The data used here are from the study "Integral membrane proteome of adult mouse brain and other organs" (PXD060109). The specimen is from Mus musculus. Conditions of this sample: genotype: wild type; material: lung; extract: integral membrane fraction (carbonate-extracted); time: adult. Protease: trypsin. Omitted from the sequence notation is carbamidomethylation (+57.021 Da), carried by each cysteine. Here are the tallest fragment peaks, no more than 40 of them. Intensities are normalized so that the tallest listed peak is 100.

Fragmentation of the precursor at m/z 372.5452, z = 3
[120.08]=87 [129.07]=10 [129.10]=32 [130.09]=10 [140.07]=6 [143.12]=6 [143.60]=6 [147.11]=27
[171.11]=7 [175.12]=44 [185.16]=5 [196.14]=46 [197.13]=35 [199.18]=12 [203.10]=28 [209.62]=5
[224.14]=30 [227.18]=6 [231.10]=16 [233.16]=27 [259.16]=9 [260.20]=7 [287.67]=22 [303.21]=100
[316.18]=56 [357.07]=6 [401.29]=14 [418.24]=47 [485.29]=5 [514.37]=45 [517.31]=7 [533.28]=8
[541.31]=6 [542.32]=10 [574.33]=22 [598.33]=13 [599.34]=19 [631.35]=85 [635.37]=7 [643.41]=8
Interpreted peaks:
120.08: immonium F
143.12: int(LG-28)
143.60: y(2)-17^2
171.11: int(LG)
175.12: y(1)
197.13: a(2)
209.62: y(3)^2
259.16: y(4)^2
287.67: y(5)^2
303.21: y(2)
316.18: y(6)^2
418.24: y(3)
517.31: y(4)
574.33: y(5)
631.35: y(6)
Proposed sequence: [-17.0265]-QIFLGGVDKR - 0.99
Modified residues: cyclisation to pyroglutamate on the N-terminus; Molecular formula: C51H82N14O14; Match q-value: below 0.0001; Residues the ladder does not order: Q1-L4